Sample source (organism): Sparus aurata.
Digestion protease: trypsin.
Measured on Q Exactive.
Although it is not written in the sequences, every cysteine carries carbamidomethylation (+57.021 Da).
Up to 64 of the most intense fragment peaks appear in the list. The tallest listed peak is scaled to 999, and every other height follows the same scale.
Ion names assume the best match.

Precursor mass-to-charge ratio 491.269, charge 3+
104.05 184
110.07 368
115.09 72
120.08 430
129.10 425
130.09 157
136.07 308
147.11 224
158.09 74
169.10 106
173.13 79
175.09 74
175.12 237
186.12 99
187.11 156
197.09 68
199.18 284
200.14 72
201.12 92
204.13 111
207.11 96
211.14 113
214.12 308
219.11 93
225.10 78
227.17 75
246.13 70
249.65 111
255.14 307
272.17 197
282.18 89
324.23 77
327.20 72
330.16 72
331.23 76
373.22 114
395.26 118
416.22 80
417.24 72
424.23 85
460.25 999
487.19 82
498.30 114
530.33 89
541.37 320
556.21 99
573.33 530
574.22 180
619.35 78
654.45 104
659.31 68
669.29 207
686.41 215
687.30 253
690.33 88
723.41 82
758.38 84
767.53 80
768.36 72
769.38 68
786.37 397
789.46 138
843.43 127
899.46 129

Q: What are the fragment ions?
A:
110.07	Imm-H
120.08	Imm-F
158.09	y1-17
173.13	internal SL-28
175.12	y1
199.18	internal LI-28
201.12	internal SL
207.11	a2
225.10	internal HS
227.17	internal LI
255.14	y2-17
272.17	y2
373.22	y3
460.25	y4
487.19	b4
556.21	b5-18
573.33	y5
574.22	b5
659.31	a6
669.29	b6-18
686.41	y6
687.30	b6
758.38	a7
768.36	b7-18
786.37	b7
899.46	b8

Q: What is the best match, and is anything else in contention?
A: SFDHSLVLISTPR
Reliability: high